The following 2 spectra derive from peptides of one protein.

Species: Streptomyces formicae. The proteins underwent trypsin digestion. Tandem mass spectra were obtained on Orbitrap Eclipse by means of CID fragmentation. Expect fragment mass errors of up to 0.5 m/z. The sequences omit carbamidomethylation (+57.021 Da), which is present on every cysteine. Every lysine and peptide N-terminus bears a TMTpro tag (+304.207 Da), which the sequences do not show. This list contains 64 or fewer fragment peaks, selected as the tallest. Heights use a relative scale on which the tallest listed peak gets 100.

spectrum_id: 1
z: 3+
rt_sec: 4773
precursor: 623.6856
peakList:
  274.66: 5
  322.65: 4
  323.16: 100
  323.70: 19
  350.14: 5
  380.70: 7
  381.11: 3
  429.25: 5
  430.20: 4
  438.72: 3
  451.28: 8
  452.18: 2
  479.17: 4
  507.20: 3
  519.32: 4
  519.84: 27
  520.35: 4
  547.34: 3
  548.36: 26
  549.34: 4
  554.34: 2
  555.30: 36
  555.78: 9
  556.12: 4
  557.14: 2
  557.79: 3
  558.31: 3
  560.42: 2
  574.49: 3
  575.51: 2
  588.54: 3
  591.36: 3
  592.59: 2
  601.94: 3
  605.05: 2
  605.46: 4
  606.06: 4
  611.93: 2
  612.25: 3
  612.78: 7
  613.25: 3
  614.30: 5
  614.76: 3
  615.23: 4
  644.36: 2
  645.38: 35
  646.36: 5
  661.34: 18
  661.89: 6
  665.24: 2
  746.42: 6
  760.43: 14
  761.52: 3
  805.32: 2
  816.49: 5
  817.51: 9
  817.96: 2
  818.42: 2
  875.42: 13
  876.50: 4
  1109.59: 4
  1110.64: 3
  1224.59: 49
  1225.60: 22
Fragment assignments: 451.28 -> y1 +K | 548.36 -> y2 +P | 274.66 -> y2 2+ | 645.38 -> y3 +P | 323.16 -> y3 2+ | 760.43 -> y4 +D | 380.70 -> y4 2+ | 560.42 -> b3 +LAA | 746.42 -> b4 +W | 875.42 -> b5 +E | 519.84 -> b6 2+ +Y | 1109.59 -> b7 +A | 555.30 -> b7 2+ | 1224.59 -> b8 +D | 612.78 -> b8 2+ | 661.34 -> b9 2+ +P | 429.25 -> b5-H2O 2+ | 452.18 -> y1 M+1 | 549.34 -> y2 M+1 | 761.52 -> y4 M+1 | 876.50 -> b5 M+1 | 1110.64 -> b7 M+1 | 1225.60 -> b8 M+1
Ranked matches:
1. LAAWEYADPPK, 99%

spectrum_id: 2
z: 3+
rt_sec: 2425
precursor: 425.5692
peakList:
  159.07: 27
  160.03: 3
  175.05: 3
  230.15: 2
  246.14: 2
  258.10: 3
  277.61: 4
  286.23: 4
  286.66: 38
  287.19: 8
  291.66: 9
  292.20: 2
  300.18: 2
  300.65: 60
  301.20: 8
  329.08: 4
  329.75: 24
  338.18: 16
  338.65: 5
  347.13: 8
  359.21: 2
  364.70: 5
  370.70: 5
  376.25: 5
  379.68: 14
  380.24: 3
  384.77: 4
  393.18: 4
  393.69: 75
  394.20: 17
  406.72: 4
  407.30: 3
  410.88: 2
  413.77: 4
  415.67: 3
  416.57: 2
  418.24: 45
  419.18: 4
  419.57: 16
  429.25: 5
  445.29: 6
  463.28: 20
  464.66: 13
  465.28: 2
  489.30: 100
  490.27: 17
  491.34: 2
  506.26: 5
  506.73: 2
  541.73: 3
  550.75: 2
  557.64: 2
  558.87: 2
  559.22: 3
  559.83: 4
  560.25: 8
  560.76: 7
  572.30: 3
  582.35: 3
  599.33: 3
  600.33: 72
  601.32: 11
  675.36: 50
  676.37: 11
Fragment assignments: 175.05 -> y1 +R | 246.14 -> y2 +A | 347.13 -> y3 +T | 418.24 -> y4 +A | 489.30 -> y5 +A | 675.36 -> y6 +W | 338.18 -> y6 2+ | 406.72 -> y7 2+ +H | 376.25 -> b1 +A | 463.28 -> b2 +S | 600.33 -> b3 +H | 393.69 -> b4 2+ +W | 429.25 -> b5 2+ +A | 464.66 -> b6 2+ +A | 445.29 -> b2-H2O | 582.35 -> b3-H2O | 572.30 -> a3 | 300.65 -> b3 2+ or y8 3+ | 419.57 -> precursor-H2O 3+ | 159.07 -> imm W | 419.18 -> y4 M+1 | 490.27 -> y5 M+1 | 601.32 -> b3 M+1 | 676.37 -> y6 M+1
Ranked matches:
1. ASHWAATAR, 99%

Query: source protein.
Alpha/beta hydrolase fold (KY5_3572, A0A291Q9W6).

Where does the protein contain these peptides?
LAAWEYADPPK (15-25), ASHWAATAR (46-54).

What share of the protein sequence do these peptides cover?
The protein has 287 residues and they cover 20 of them (7%).